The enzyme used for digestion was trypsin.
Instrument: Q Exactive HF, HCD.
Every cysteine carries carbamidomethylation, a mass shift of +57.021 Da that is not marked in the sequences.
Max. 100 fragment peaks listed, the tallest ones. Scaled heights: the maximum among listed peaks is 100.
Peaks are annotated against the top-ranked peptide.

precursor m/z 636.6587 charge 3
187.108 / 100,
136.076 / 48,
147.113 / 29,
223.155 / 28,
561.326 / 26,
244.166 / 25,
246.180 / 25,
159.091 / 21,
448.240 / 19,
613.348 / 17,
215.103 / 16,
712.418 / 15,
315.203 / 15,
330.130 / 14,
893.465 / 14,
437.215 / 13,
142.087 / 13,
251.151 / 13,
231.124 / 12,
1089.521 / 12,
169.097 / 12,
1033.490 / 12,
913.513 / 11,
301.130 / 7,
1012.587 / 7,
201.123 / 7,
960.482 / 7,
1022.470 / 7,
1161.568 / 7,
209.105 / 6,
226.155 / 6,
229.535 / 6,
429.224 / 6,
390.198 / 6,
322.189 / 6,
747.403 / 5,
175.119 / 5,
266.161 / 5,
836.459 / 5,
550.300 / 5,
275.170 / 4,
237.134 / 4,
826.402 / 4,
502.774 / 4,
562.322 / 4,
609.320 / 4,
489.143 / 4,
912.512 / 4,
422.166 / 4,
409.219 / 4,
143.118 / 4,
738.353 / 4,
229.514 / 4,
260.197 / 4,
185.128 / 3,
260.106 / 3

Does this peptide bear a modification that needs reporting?
No.

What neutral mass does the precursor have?
Applying (m/z − 1.00728) × 3 yields 1906.954 Da.

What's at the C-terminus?
K, lysine.

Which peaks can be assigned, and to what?
147.113 (y1), 246.180 (y2), 448.240 (y4), 561.326 (y5), 747.403 (y6), 1033.490 (y9), 266.161 (b2), 429.224 (b3), 613.348 (b5), 712.418 (b6), 1161.568 (b10), 136.076 (imm Y), 159.091 (imm W)

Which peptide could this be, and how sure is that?
* KHYIAVYGDNWISDVK (very strong)

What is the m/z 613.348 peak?
For m/z 613.348, the assignment is b5: the first 5 residues (KHYIA), charge 1+.